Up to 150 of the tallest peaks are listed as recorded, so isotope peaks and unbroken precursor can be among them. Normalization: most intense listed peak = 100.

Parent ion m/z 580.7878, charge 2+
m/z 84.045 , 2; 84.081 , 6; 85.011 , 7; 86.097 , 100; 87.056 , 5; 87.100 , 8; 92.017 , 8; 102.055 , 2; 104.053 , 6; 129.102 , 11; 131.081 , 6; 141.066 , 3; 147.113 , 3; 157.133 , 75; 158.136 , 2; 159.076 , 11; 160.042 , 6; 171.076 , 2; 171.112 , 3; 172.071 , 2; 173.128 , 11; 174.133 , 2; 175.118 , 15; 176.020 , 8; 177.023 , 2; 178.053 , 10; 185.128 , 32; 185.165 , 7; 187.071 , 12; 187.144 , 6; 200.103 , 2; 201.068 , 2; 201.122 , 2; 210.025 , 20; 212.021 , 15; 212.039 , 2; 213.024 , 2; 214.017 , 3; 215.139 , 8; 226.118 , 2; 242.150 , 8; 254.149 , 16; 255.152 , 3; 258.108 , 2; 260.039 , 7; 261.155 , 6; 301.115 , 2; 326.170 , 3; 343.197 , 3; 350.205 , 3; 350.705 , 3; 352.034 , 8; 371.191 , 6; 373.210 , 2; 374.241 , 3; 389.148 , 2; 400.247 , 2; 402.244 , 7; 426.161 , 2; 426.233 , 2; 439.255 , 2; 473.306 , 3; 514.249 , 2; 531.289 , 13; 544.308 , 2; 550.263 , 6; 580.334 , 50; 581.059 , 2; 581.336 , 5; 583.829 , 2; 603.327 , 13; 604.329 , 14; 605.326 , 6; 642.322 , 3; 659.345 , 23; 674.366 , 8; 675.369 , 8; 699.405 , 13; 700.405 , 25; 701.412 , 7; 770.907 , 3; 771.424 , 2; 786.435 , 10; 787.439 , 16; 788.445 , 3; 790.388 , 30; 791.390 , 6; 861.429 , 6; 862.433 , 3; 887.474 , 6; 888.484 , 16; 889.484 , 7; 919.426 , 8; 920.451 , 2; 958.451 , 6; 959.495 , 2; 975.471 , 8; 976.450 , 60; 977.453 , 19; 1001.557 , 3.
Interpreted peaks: 175.118 is y1 +R, 402.244 is y3 +NL, 531.289 is y4 +E, 659.345 is y5 +Q, 790.388 is y6 +M, 919.426 is y7 +E, 976.450 is y8 +G, 185.128 is b2 +AL, 242.150 is b3 +G, 371.191 is b4 +E, 642.322 is y5-17, 958.451 is y8-18, 157.133 is a2, 343.197 is a4, 171.112 is int LG, 187.071 is int GE, 258.108 is int QE, 389.148 is int EMQ, 84.045 is immonium E-18, 86.097 is immonium L/I, 87.056 is immonium N, 102.055 is immonium E, 104.053 is immonium M, 87.100 is immonium L/I M+1, 158.136 is a2 M+1, 791.390 is y6 M+1, 977.453 is y8 M+1
Likeliest peptide: ALGEMQENLR [0.99]
Formula: C47H81N15O17S
Calculated mass: 1159.5656 Da
Precursor error: -3.9 ppm
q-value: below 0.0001
From protein: Probable chemotaxis transducer (PA2573, Q9I0R3)
Protein positions: 245-254
Organism: Pseudomonas aeruginosa
Residues whose order the peaks leave open: A1-L2, N8-L9
Likely interfering peptide: GTLTSPEVLNK/2 at m/z 579.82, with 147.113 is y1, 159.076 is b2, 261.155 is y2, 373.210 is b4, 374.241 is y3, 473.306 is y4, 699.405 is y6, 786.435 is y7

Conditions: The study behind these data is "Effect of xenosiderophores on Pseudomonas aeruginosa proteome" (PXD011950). Derived from Pseudomonas aeruginosa PAO1. The peptides come from proteins digested with trypsin. Instrument for these spectra: Q Exactive.